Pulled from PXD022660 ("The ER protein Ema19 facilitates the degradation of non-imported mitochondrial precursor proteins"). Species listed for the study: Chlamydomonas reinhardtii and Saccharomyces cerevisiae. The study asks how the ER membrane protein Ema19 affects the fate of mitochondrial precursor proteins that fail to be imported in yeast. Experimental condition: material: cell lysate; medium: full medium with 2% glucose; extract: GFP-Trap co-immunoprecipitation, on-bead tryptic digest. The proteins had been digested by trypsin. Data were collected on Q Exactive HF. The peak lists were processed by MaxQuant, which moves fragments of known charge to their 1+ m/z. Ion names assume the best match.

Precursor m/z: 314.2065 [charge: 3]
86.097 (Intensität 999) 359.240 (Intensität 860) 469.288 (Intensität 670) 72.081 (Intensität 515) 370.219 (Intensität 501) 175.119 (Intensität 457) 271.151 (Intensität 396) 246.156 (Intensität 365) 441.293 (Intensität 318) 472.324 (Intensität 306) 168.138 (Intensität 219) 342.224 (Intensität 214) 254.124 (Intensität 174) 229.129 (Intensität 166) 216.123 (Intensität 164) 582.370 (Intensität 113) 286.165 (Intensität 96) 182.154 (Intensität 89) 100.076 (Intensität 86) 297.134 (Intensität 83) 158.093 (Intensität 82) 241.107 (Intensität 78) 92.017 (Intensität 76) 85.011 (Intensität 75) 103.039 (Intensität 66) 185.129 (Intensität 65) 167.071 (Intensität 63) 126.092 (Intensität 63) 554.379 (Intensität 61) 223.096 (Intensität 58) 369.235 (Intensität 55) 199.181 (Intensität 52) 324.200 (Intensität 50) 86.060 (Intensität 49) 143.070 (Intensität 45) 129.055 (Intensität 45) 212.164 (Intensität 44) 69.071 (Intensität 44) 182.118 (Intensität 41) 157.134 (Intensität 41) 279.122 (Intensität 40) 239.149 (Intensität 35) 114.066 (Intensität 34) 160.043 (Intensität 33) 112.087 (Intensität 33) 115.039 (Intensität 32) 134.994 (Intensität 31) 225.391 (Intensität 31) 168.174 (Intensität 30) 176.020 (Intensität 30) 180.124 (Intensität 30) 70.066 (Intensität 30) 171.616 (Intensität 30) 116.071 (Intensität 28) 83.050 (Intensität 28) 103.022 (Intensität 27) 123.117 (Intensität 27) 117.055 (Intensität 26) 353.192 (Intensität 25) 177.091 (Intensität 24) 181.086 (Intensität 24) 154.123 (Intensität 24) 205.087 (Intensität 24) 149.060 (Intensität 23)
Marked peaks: 175.119 [y1 +R] | 246.156 [y2 +A] | 359.240 [y3 +L] | 180.124 [y3++] | 472.324 [y4 +I] | 271.151 [b2 +NR] | 370.219 [b3 +V] | 469.288 [b4 +V] | 582.370 [b5 +I] | 158.093 [y1-NH3] | 229.129 [y2-NH3] | 254.124 [b2-NH3] | 353.192 [b3-NH3] | 342.224 [a3] | 441.293 [a4] | 554.379 [a5] | 157.134 [internal LA-CO] | 185.129 [internal LA] | 72.081 [immonium V] | 86.097 [immonium L/I] | 112.087 [immonium R-NH3]
Candidate sequences:
1. NRVVILAR - 0.99
Mods: none
Formula: C41H77N15O10
Calculated mass: 939.5978 Da
Precursor error: -0.1 ppm
Share of listed intensity explained: 74%
Bond coverage: 6 of 7
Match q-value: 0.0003
Precursor neutral mass: 939.598 Da